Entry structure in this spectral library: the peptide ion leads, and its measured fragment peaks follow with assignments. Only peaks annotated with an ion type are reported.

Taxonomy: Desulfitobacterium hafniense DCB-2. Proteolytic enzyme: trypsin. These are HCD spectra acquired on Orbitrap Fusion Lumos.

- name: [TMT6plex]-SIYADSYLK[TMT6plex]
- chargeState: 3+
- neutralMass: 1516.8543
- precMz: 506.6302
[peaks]
	136.077 862 (imm(Y))
	175.073 15 (internal DS-CO)
	185.058 25 (internal DS-H2O)
	187.074 31 (internal AD)
	203.069 15 (internal DS)
	207.115 13 (internal YA-CO)
	223.110 117 (internal SY-CO)
	230.173 200 (whole tag)
	235.111 11 (internal YA)
	245.187 13 (y2++)
	251.106 15 (internal SY)
	289.211 36 (a1)
	317.206 209 (b1)
	350.139 15 (internal YAD)
	359.254 21 (y1-NH3)
	376.281 1000 (y1)
	402.297 120 (a2)
	412.281 31 (b2-H2O)
	430.292 485 (b2)
	489.366 875 (y2)
	565.362 80 (a3)
	593.357 469 (b3)
	636.400 32 (a4)
	652.432 99 (y3)
	664.395 191 (b4)
	739.465 43 (y4)
	779.423 455 (b5)
	838.461 49 (a6)
	848.446 171 (b6-H2O)
	854.493 17 (y5)
	866.457 168 (b6)
	1001.526 24 (a7)
	1011.511 16 (b7-H2O)
	1029.522 14 (b7)
$$$$
Conf.: 99%

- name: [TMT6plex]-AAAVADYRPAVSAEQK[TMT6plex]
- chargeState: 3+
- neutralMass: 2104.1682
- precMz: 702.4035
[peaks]
	136.077 124 (imm(Y))
	230.172 1000 (whole tag)
	273.215 159 (a1)
	301.210 194 (b1)
	372.248 160 (b2)
	376.280 290 (y1)
	415.290 66 (a3)
	443.286 235 (b3)
	504.340 101 (y2)
	524.298 68 (b8++)
	542.356 184 (b4)
	613.393 100 (b5)
	689.394 804 (y10++)
	728.422 704 (b6)
	791.454 186 (y5)
	890.522 64 (y6)
	961.558 86 (y7)
	1030.559 103 (b8-NH3)
	1058.612 230 (y8)
$$$$
Conf.: 99%

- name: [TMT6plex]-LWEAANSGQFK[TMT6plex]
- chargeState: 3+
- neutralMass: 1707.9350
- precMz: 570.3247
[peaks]
	120.082 143 (imm(F))
	230.172 1000 (whole tag)
	315.262 84 (a1)
	343.257 199 (b1)
	376.279 589 (y1)
	523.349 396 (y2)
	529.339 88 (b2)
	634.383 70 (y3-NH3)
	651.409 56 (y3)
	658.382 332 (b3)
	708.431 94 (y4)
	729.419 267 (b4)
	800.457 162 (b5)
	914.501 55 (b6)
$$$$
Conf.: 99%